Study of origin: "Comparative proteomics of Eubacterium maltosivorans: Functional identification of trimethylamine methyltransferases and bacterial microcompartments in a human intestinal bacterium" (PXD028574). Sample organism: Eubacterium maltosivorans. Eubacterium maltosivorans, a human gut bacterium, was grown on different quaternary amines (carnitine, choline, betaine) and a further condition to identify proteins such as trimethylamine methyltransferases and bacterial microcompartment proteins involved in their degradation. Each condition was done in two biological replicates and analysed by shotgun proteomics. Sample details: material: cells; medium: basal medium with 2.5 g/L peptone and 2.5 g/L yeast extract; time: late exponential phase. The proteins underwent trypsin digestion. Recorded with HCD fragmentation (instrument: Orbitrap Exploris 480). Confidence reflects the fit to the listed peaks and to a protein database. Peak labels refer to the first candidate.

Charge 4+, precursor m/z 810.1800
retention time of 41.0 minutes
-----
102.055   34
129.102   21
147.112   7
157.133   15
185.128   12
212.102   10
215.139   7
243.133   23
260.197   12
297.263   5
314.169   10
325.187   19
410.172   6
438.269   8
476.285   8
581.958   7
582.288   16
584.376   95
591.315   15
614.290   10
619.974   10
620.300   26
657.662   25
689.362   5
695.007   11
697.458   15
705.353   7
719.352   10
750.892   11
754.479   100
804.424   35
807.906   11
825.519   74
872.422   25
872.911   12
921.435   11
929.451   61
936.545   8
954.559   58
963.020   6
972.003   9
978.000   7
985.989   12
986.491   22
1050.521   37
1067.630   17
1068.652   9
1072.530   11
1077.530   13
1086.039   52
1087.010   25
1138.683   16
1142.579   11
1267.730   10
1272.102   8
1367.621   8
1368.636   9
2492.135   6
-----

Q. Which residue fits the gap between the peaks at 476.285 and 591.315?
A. A residue mass of 115.027, that of asparagine (N) with deamidation, matches the observed gap of 115.030.

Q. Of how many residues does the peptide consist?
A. A total of 30 residues.

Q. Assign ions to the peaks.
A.
- y7, 754.479
- y5, 584.376
- y8, 825.519
- b17^2, 929.451
- y9, 954.559
- b20^2, 1086.039
- b19^2, 1050.521
- b8, 804.424
- imm E, 102.055
- b16^2, 872.422
- b18^3, 657.662
- internal EL, 243.133
- b18^2+i, 986.491
- y1-H2O, 129.102
- internal LPN, 325.187
- y10, 1067.630
- y11, 1138.683
- y6, 697.458
- a2, 157.133
- b5, 591.315
- b20-NH3^2, 1077.530
- b18^2, 985.989
- b2, 185.128
- y2, 260.197
- b15^2, 807.906
- b21^2, 1142.579
- b14^2, 750.892
- internal LEA, 314.169
- internal PN, 212.102
- y12, 1267.730
- b17^3, 619.974
- internal LPNL, 438.269
- y9-H2O, 936.545
- b4, 476.285
- y1, 147.112
- b16^3, 581.958
- b7, 705.353
- internal EL-CO, 215.139

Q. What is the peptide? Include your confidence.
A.
* ALKYN(deam)GGVPKDELNNENLEALEAGLPNLLK: very high

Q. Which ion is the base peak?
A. The annotation at m/z 754.479 is y7, which stands for the last 7 residues (GLPNLLK), charge 1+.

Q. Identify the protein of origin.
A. Formate--tetrahydrofolate ligase (fhs, A0A4P9C900), residues 335 to 364.

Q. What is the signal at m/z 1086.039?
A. The m/z 1086.039 peak is b20^2, meaning the first 20 residues (ALKYNGGVPKDELNNENLEA), charge 2+.

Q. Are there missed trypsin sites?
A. 2 skipped, after K3 and K10.